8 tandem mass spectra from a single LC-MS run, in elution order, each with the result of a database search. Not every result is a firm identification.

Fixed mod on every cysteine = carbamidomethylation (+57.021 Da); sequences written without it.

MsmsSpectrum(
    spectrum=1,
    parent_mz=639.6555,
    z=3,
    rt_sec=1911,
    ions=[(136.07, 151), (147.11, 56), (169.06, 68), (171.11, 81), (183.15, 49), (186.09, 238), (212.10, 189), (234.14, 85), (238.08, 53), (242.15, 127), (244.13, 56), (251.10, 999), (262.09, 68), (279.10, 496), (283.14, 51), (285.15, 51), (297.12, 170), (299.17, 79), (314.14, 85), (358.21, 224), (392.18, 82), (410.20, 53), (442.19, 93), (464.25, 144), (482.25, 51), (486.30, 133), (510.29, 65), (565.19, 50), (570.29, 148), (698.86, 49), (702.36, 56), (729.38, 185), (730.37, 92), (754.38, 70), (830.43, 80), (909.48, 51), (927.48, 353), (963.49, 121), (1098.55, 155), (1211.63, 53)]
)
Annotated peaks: 251.10 -> a2, 279.10 -> b2, 927.48 -> y9, 186.09 -> int QG, 358.21 -> y3, 212.10 -> int NP, 729.38 -> y7, 1098.55 -> y11, 136.07 -> imm Y, 570.29 -> int PTGADK, 464.25 -> y9²⁺, 486.30 -> y4, 242.15 -> int LQ, 442.19 -> int PTGAD, 314.14 -> int QGQ, 392.18 -> b3, 171.11 -> int IG, 830.43 -> y8, 299.17 -> int LQG, 754.38 -> y15-NH3²⁺, 147.11 -> y1, 244.13 -> y2-NH3, 1211.63 -> y12, 909.48 -> y9-H2O, 285.15 -> int IGN, 698.86 -> y14²⁺
Sequence: DYLQGQIGNPTGADKPNK selected as M+1
Estimated probability: 0.99
Close rivals: none
Molecular formula: C82H130N24O29

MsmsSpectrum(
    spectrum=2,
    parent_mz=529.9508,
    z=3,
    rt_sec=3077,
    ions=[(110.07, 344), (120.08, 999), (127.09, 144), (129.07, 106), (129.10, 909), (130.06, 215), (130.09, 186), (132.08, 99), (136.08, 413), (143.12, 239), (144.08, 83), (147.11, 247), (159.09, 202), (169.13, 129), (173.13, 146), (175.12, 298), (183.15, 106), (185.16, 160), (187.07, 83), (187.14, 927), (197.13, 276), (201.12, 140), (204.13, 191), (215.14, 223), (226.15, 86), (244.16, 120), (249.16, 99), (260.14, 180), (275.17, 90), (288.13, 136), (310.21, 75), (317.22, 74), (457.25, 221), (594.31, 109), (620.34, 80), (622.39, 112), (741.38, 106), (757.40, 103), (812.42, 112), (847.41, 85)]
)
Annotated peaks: 187.14 -> a2, 129.10 -> y1-H2O, 110.07 -> imm H, 197.13 -> b2-H2O, 147.11 -> y1, 215.14 -> b2, 159.09 -> imm W, 204.13 -> y2, 130.09 -> y1-NH3, 757.40 -> y7, 275.17 -> y3, 620.34 -> y6
Sequence: TLTWTNIHMTLAGK selected as M+1
Estimated probability: 0.90
Close rivals: none
Molecular formula: C71H115N19O20S

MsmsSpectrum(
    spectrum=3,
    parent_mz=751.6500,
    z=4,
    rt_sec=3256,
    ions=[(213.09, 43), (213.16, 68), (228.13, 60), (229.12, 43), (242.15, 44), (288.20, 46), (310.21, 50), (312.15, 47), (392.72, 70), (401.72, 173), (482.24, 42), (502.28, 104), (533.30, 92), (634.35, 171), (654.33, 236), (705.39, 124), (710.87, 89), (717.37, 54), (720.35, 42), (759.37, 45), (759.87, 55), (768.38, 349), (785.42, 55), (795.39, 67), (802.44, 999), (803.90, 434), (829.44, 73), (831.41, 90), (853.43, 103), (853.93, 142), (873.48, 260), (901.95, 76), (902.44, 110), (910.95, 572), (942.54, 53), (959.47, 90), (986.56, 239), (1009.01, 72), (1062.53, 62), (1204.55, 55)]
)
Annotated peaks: 802.44 -> y8, 910.95 -> b16²⁺, 803.90 -> b14²⁺, 768.38 -> b13²⁺, 873.48 -> y9, 986.56 -> y10, 654.33 -> b11²⁺, 401.72 -> y8²⁺, 634.35 -> y6, 853.93 -> b15²⁺ iso1, 705.39 -> y7, 902.44 -> b16-NH3²⁺, 853.43 -> b15²⁺, 533.30 -> y5, 959.47 -> b17²⁺, 710.87 -> b12²⁺, 901.95 -> b16-H2O²⁺, 829.44 -> b7, 1009.01 -> b18²⁺, 392.72 -> y8-H2O²⁺, 213.16 -> int VL, 795.39 -> b14-NH3²⁺, 759.87 -> b13-NH3²⁺, 785.42 -> y8-NH3, 310.21 -> int PVL, 312.15 -> int VDP, 759.37 -> b13-H2O²⁺, 213.09 -> int DP, 229.12 -> int DI, 482.24 -> b4
Sequence: NPNRPLHLSYDIDAVDPVLAPATGTTVR selected as M+1
Estimated probability: 0.99
Close rivals: none
Molecular formula: C132H212N38O42

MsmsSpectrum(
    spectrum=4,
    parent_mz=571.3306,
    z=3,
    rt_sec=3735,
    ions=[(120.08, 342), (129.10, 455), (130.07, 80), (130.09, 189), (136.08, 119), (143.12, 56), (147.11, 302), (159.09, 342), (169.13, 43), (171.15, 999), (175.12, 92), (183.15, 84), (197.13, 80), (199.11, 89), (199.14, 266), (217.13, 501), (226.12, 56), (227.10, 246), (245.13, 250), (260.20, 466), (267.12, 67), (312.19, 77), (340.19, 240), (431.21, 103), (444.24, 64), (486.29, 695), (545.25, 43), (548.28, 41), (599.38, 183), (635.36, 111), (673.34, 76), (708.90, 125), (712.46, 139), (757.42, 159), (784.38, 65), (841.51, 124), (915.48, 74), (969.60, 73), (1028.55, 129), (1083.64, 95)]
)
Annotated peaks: none made
Sequence: unassigned

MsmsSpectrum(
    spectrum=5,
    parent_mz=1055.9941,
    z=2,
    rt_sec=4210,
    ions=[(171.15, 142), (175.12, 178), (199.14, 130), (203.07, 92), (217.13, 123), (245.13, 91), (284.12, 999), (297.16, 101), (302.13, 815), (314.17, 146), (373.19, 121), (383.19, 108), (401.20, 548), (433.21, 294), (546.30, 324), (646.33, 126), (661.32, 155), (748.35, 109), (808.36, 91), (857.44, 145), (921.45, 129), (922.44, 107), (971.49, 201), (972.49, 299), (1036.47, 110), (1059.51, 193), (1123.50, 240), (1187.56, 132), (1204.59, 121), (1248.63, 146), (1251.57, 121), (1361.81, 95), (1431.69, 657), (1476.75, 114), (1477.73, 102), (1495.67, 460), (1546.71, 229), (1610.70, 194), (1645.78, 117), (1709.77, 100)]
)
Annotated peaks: 284.12 -> b3-H2O, 302.13 -> b3, 1431.69 -> y13-CH4SO, 401.20 -> b4, 1495.67 -> y13, 546.30 -> y5, 433.21 -> y4, 1123.50 -> y10, 1546.71 -> y14-CH4SO, 1610.70 -> y14, 1059.51 -> y10-CH4SO, 175.12 -> y1, 661.32 -> y6, 314.17 -> int VVD, 857.44 -> y8-CH4SO, 171.15 -> int VV-CO, 1187.56 -> y11-CH4SO, 199.14 -> int VV, 921.45 -> y8, 217.13 -> int PF-CO, 1251.57 -> y11, 1645.78 -> y15-CH4SO, 1036.47 -> y9, 748.35 -> y13²⁺, 383.19 -> b4-H2O, 1709.77 -> y15, 203.07 -> b2, 245.13 -> int PF, 808.36 -> y7
Sequence: DSVVVDPFQSDLM[+15.9949]DLGSNR selected as M+1
Estimated probability: 0.99
Close rivals: none
Molecular formula: C88H140N24O34S

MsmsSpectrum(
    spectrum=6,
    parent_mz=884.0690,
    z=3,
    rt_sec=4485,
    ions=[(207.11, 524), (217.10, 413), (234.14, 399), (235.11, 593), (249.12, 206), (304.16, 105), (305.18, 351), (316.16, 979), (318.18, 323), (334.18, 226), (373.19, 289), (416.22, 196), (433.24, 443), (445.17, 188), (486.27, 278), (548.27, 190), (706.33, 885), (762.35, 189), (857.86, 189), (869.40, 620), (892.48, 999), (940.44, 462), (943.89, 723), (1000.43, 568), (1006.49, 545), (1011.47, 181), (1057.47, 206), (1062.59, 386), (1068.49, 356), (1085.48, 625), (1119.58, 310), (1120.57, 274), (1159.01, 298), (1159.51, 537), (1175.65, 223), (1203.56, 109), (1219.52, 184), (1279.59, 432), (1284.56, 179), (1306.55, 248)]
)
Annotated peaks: 316.16 -> b3-H2O, 706.33 -> y7, 943.89 -> y19²⁺, 1085.48 -> y22²⁺, 869.40 -> y8, 235.11 -> b2, 1000.43 -> y20²⁺, 1159.51 -> y23²⁺ iso1, 207.11 -> a2, 940.44 -> y9, 433.24 -> y4, 217.10 -> b2-H2O, 234.14 -> y2, 1068.49 -> y11, 305.18 -> y3, 318.18 -> int FGL, 1159.01 -> y23²⁺, 1306.55 -> y13, 334.18 -> b3, 416.22 -> y4-NH3, 548.27 -> y5, 857.86 -> y17²⁺, 1219.52 -> y12, 1011.47 -> y10, 304.16 -> int VFG
Sequence: FSVFGLIGDGTSYSEGAAYGTDQASK with a sodium ion in place of a proton (+21.982 Da); the site is not settled
Estimated probability: 0.90
Close rivals: none

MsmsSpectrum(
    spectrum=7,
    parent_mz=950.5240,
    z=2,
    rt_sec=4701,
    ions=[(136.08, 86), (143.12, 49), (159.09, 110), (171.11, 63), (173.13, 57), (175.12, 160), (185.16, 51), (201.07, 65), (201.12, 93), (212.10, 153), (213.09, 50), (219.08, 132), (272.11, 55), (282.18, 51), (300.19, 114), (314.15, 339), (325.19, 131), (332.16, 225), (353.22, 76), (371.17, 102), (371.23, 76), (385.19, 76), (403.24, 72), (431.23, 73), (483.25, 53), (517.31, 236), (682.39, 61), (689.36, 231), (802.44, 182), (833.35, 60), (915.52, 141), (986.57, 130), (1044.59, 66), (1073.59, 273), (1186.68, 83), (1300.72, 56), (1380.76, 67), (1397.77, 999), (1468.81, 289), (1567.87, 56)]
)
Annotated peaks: 1397.77 -> y14, 314.15 -> b3-H2O, 1468.81 -> y15, 1073.59 -> y11, 517.31 -> y5, 689.36 -> y7, 332.16 -> b3, 802.44 -> y8, 175.12 -> y1, 212.10 -> int PN, 915.52 -> y9, 219.08 -> b2, 325.19 -> int PNL, 986.57 -> y10, 300.19 -> int SIV, 201.12 -> int SI, 1186.68 -> y12, 371.23 -> int SIVA, 431.23 -> b4, 1380.76 -> y14-NH3, 201.07 -> b2-H2O, 171.11 -> int VA, 173.13 -> int SI-CO, 1300.72 -> y13, 1567.87 -> y16, 483.25 -> int PNLSA, 282.18 -> int SIV-H2O, 143.12 -> int VA-CO
Sequence: MSIVAPNLSALIGDTVAAR selected as M+1
Estimated probability: 0.99
Close rivals: none
Molecular formula: C82H143N23O26S

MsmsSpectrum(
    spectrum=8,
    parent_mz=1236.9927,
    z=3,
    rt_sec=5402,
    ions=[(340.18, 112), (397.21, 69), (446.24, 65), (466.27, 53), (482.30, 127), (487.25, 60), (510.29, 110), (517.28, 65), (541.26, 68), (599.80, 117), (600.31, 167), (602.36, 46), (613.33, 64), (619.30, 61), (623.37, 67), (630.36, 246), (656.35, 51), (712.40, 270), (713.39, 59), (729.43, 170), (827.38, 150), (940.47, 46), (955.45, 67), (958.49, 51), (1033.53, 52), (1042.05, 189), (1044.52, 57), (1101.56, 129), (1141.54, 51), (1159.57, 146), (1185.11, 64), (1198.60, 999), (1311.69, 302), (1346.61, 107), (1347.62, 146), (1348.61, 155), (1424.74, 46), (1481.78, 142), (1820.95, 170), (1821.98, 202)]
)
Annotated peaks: 1198.60 -> y12, 1311.69 -> y13, 712.40 -> b7-NH3, 630.36 -> b6, 729.43 -> b7, 600.31 -> y12²⁺ iso1, 1101.56 -> y11, 599.80 -> y12²⁺, 340.18 -> int LPE, 510.29 -> int PELGI, 397.21 -> int PELG, 541.26 -> int PLNDT, 446.24 -> b4, 517.28 -> b5, 613.33 -> b6-NH3, 619.30 -> int PSYSAL, 487.25 -> y4, 1044.52 -> y10, 656.35 -> y13²⁺, 940.47 -> y9-NH3, 602.36 -> a6
Sequence: AFNLALVPLNDTPSYSALPELGILPGSSGNVIDQPK selected as M+1
Estimated probability: 0.90
Close rivals: none
Molecular formula: C168H267N41O53

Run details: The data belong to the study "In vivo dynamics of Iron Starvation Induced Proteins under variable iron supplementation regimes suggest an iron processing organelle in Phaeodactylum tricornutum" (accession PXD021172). The sample analysed here came from Phaeodactylum tricornutum. The protease here was trypsin. Instrument used: Q Exactive Plus.